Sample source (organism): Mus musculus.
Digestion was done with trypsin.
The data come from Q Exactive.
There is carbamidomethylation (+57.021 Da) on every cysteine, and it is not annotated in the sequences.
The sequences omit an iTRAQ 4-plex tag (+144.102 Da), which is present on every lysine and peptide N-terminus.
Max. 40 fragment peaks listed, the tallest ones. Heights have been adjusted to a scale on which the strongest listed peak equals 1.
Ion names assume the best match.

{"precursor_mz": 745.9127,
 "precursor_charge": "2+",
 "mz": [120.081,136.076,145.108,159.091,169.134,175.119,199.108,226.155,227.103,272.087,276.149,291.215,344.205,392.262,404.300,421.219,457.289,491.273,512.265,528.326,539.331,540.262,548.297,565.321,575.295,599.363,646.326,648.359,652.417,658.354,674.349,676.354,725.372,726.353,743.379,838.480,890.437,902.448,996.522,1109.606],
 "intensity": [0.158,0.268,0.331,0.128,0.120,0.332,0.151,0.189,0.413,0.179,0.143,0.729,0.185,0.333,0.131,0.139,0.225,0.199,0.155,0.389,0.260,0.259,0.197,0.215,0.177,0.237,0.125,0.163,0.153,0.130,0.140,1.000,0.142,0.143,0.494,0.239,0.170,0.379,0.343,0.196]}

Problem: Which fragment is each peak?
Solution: y1 at 291.22 | y2 at 392.26 | y3 at 539.33 | y4 at 652.42 | y6 at 838.48 | b1 at 276.15 | b3 at 540.26 | a3 at 512.27 | Imm-F at 120.08 | Imm-Y at 136.08 | cleaved tag at 145.11

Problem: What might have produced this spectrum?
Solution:
- MTYIGEIFTK, 99%